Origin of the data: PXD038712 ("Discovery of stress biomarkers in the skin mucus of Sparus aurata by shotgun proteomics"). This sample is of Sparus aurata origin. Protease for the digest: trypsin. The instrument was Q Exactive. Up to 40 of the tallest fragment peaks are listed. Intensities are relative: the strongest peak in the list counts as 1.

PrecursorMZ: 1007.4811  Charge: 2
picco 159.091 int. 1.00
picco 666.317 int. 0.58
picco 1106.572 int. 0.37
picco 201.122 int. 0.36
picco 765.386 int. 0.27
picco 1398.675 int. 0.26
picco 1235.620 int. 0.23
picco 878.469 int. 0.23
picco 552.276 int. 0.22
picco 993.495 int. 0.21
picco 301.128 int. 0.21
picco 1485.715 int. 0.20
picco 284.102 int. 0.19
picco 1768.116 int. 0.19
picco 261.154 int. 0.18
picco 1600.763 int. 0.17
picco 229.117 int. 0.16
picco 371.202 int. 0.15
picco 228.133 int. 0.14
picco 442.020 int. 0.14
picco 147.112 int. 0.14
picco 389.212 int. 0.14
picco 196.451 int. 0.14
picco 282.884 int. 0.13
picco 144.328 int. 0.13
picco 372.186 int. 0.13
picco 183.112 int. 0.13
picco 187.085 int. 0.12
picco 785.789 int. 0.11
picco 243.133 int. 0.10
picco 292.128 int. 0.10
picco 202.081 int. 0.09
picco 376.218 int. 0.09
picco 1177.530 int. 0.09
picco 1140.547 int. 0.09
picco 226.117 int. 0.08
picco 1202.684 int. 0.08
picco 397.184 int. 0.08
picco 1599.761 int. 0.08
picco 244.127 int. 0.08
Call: EVWNSYELDLVNYQNK
Match confidence: near certain, 99%
Close rivals: n/a
PTMs: none
Monoisotopic mass: 2012.9480 Da
Cleavages seen: 14 of 15
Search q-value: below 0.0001
Taxon: Sparus aurata
Neutral mass: 2012.948 Da
Residues the ladder does not order: E1-V2
What each peak is: 147.11 -> y1; 159.09 -> imm. W; 201.12 -> a2; 202.08 -> int(NS); 229.12 -> b2; 243.13 -> int(EL); 244.13 -> y2-NH3; 261.15 -> y2; 292.13 -> int(YQ); 301.13 -> int(WN); 371.20 -> y3-H2O; 372.19 -> y3-NH3; 389.21 -> y3; 397.18 -> b3-H2O; 552.28 -> y4; 666.32 -> y5; 765.39 -> y6; 878.47 -> y7; 993.50 -> y8; 1106.57 -> y9; 1235.62 -> y10; 1398.68 -> y11; 1485.72 -> y12; 1599.76 -> y13